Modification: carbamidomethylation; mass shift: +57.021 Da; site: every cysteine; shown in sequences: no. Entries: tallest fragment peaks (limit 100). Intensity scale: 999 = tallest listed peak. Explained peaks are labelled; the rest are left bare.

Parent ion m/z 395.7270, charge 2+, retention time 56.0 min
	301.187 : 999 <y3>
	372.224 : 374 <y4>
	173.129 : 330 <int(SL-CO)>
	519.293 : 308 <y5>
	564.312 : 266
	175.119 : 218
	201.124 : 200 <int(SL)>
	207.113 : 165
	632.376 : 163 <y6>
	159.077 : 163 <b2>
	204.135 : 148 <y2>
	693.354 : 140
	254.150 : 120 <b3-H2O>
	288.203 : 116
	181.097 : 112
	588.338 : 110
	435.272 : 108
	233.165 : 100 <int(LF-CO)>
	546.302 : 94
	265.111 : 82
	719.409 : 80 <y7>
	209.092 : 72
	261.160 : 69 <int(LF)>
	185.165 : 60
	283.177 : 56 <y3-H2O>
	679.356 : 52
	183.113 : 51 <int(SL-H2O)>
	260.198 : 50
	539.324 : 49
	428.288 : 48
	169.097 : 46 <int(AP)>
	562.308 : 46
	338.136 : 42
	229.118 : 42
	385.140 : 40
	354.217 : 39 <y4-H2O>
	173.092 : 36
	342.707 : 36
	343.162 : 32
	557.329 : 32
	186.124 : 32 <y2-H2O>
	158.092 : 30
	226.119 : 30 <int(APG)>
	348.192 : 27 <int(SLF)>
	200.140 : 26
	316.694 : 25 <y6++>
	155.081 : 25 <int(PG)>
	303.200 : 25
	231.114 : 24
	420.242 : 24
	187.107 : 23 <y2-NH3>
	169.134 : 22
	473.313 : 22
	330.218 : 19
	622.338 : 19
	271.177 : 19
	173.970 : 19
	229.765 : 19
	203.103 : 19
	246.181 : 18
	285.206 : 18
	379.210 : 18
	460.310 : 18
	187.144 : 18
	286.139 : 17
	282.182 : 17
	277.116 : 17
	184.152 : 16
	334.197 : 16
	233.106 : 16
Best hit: ASLFAPGK
Conf.: 0.99
PTMs: none
Formula: C37H59N9O10
Calculated monoisotopic mass: 789.4385 Da
Precursor error: +1.2 ppm
Matched intensity: 57%
Cleavages seen: 6 of 7
Protein: Porin (aq_1862, O67714)
Location: 87-94
Organism: Aquifex aeolicus
Measured neutral mass: 789.439 Da
Termini: one end was not made by the enzyme

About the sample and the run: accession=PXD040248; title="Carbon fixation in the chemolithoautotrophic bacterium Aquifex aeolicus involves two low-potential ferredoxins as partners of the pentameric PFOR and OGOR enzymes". Material from Aquifex aeolicus was analysed. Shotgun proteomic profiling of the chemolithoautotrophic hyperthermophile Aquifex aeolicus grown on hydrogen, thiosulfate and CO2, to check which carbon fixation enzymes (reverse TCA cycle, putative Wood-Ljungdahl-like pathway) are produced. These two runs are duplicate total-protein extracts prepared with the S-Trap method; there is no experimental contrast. Sample details: strain: VF5; material: cells; medium: SME mineral medium with thiosulfate under H2/CO2; time: late exponential phase; extract: total protein extract (5% SDS), S-Trap digestion. Digest: trypsin. MS/MS on Q Exactive, fragmentation by HCD.